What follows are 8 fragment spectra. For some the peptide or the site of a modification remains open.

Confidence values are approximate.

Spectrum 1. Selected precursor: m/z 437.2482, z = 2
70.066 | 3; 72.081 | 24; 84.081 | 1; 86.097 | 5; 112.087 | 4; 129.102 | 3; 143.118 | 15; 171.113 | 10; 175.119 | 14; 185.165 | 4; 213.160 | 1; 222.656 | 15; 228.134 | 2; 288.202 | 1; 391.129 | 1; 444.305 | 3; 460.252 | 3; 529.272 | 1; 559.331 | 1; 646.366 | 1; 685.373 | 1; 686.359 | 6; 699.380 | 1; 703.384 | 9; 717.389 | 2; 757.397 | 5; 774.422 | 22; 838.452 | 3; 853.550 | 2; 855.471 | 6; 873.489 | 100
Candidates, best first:
1. VAGSDLRR: 0.99
Modifications: none | Bonds covered: 6 of 7 | Neutral mass: 872.482 Da | Specificity: one end was not made by the enzyme
Explained peaks: 175.12 [y1 +R], 444.31 [y3 +LR], 559.33 [y4 +D], 646.37 [y5 +S], 703.38 [y6 +G], 774.42 [y7 +A], 171.11 [b2 +VA], 228.13 [b3 +G], 699.38 [b7], 685.37 [y6-18], 686.36 [y6-17], 757.40 [y7-17], 143.12 [a2], 873.49 [precursor], 72.08 [immonium V], 86.10 [immonium L/I], 112.09 [immonium R-17]

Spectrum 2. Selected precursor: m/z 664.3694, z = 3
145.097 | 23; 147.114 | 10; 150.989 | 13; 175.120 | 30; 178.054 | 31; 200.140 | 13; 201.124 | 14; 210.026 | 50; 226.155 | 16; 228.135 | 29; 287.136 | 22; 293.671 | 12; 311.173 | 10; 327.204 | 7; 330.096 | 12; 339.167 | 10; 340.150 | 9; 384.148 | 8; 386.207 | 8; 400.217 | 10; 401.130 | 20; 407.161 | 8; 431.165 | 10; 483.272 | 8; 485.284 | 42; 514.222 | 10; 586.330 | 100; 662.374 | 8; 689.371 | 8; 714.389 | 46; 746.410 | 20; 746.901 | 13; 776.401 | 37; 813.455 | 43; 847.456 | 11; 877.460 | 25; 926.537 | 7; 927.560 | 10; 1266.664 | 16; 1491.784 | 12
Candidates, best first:
1. TANLVPKEFISQDSLSLK as its M+1 isotope: 0.85
2. none of these: 0.15
Modifications: none | Bonds covered: 7 of 17 | Neutral mass: 1990.086 Da (M+1 peak)
Explained peaks: 147.11 [y1 +K], 662.37 [y6], 877.46 [y8 +SQ], 1266.66 [y11 +EFI], 1491.78 [y13 +PK], 746.41 [y13^2], 287.14 [b3 +TAN], 400.22 [b4 +L], 689.37 [y12-17^2], 145.10 [a2]

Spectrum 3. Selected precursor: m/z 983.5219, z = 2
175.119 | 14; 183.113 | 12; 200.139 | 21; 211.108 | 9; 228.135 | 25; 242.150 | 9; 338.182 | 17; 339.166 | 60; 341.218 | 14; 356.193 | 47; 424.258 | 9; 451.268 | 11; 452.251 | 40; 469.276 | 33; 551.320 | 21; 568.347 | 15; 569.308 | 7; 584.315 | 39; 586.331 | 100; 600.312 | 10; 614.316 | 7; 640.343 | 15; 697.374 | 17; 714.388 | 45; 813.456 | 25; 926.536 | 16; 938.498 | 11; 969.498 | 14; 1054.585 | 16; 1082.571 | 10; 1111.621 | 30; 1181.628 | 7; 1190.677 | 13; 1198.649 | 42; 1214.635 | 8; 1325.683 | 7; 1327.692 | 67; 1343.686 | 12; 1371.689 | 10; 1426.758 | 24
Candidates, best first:
1. VQDRGLSAVAQAESMKFK as its M+1 isotope: 0.50
2. none of these: 0.50
Neutral mass: 1965.029 Da (M+1 peak)
Explained peaks: 640.34 [y5], 228.14 [b2 +VQ], 1325.68 [b13], 211.11 [b2-17], 200.14 [a2]

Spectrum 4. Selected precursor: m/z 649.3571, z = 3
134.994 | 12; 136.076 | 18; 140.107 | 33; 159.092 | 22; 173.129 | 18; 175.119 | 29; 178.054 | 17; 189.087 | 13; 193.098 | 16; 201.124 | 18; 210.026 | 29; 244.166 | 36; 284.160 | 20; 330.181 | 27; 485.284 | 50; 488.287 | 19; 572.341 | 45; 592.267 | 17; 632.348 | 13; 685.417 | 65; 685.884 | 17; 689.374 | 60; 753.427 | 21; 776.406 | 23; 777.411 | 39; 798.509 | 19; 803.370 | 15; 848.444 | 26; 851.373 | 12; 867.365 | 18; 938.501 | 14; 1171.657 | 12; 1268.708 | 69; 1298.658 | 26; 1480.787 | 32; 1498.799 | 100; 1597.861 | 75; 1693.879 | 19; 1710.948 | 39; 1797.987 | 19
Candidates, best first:
1. FSLVETPGKNEAEIVRR as its M+1 isotope: 0.90
Modifications: none | Bonds covered: 7 of 16 | Neutral mass: 1945.049 Da (M+1 peak)
Explained peaks: 175.12 [y1 +R], 1171.66 [y10], 1268.71 [y11 +P], 1498.80 [y13 +ET], 1597.86 [y14 +V], 1710.95 [y15 +L], 1797.99 [y16 +S], 1480.79 [y13-18], 330.18 [b3-18]

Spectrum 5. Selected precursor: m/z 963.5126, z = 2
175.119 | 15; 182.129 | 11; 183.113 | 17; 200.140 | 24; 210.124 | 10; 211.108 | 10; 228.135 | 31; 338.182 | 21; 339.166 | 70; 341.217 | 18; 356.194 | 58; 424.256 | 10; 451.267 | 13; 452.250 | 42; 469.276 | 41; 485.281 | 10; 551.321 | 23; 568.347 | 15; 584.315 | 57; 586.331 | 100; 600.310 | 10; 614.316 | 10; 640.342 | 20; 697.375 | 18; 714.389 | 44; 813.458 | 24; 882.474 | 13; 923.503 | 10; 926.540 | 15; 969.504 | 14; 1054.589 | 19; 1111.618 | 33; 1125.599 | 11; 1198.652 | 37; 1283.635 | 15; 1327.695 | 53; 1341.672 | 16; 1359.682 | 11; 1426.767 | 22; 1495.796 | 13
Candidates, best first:
1. TRIAGVVYHPSNN[+0.9840]ELVR: 0.25
2. SDALRM[+15.9949]SAGRAPLFVYR: 0.20
3. TRIAGVVYHPSN[+0.9840]NELVR: 0.10
4. none of these: 0.45
Neutral mass: 1925.011 Da
Explained peaks, assuming the first: 175.12 [y1 +R], 614.32 [y5-17]

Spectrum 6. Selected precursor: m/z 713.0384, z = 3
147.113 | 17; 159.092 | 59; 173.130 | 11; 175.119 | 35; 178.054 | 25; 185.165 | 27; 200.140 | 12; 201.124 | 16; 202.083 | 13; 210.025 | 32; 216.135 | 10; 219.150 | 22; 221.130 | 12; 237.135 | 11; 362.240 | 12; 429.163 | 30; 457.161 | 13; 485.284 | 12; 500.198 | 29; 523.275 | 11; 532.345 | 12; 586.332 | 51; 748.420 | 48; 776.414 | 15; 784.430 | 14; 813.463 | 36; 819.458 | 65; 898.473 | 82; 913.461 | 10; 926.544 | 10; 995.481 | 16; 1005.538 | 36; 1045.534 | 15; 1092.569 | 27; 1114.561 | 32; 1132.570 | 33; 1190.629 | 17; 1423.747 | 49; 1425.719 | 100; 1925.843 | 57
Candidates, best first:
1. [+43.0058]-ALRIETGNFSWASEGISKK: 0.45
2. none of these: 0.55
Neutral mass: 2136.093 Da
Explained peaks: 147.11 [y1 +K], 362.24 [y3 +SK], 532.35 [y5 +GI], 748.42 [y7 +SE], 819.46 [y8 +A], 1005.54 [y9 +W], 1092.57 [y10 +S], 784.43 [b7], 898.47 [b8 +N], 1045.53 [b9 +F], 523.28 [b9^2], 1132.57 [b10 +S], 1114.56 [b10-18], 200.14 [a2], 173.13 [int(IS-28)], 201.12 [int(IS)], 216.14 [int(SK)], 159.09 [immonium W]

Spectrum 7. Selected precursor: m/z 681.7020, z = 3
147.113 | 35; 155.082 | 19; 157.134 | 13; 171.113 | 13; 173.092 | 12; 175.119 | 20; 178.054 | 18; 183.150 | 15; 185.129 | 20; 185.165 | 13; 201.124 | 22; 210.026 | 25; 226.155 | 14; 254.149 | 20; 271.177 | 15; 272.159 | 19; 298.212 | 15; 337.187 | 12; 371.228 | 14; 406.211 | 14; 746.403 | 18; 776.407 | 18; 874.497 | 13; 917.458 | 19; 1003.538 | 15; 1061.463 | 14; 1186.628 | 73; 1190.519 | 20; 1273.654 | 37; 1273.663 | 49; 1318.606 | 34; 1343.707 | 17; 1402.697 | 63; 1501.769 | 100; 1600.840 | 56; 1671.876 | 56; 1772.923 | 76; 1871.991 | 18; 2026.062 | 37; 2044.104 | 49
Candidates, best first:
1. [+43.0058]-KVTAVVESPEGERIVC[+57.0215]VK: 0.80
2. K[+43.0058]VTAVVESPEGERIVC[+57.0215]VK: 0.10
Positional isomers that this scan does not fully resolve.
Neutral mass: 2042.084 Da
Explained peaks, assuming the first: 147.11 [y1 +K], 406.21 [y3 +C[+57.0215]V], 1186.63 [y10], 1273.65 [y11 +S], 1402.70 [y12 +E], 1501.77 [y13 +V], 1600.84 [y14 +V], 1671.88 [y15 +A], 1772.92 [y16 +T], 1871.99 [y17 +V], 271.18 [b2 +[+43.0058]-KV], 254.15 [b2-17], 155.08 [int(TA-18)], 171.11 [int(AV)], 173.09 [int(TA)], 201.12 [int(VT)], 272.16 [int(VTA)], 371.23 [int(VTAV)]

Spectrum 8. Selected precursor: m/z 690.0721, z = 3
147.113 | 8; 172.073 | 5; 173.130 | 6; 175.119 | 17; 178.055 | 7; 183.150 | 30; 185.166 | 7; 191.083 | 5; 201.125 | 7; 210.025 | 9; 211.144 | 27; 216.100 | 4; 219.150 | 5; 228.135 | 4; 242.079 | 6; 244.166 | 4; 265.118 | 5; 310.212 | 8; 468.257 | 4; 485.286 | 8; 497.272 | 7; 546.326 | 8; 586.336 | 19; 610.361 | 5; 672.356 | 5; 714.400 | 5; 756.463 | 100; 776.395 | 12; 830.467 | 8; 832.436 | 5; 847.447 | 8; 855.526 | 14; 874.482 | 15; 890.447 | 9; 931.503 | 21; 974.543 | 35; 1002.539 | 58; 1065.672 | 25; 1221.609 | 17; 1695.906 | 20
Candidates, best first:
1. FIRGTIADGAPIVPISAQLK as its M+1 isotope: 0.90
Modifications: none | Bonds covered: 7 of 19 | Neutral mass: 2067.194 Da (M+1 peak)
Explained peaks: 147.11 [y1 +K], 546.33 [y5], 756.46 [y7 +PI], 855.53 [y8 +V], 1065.67 [y10 +PI], 874.48 [b8], 931.50 [b9 +G], 1002.54 [b10 +A], 974.54 [a10], 173.13 [int(IS-28)], 183.15 [int(PI-28)], 201.13 [int(IS)], 211.14 [int(PI)], 310.21 [int(PIV)], 497.27 [int(PISAQ)], 610.36 [int(PISAQL)]

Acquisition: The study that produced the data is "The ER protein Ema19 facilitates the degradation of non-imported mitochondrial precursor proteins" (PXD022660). Species in the dataset: Chlamydomonas reinhardtii and Saccharomyces cerevisiae. The proteins were cleaved with trypsin. The experiment used Q Exactive HF as its mass spectrometer. Multiply charged fragments may be listed at their singly charged m/z, since the data were charge-deconvoluted.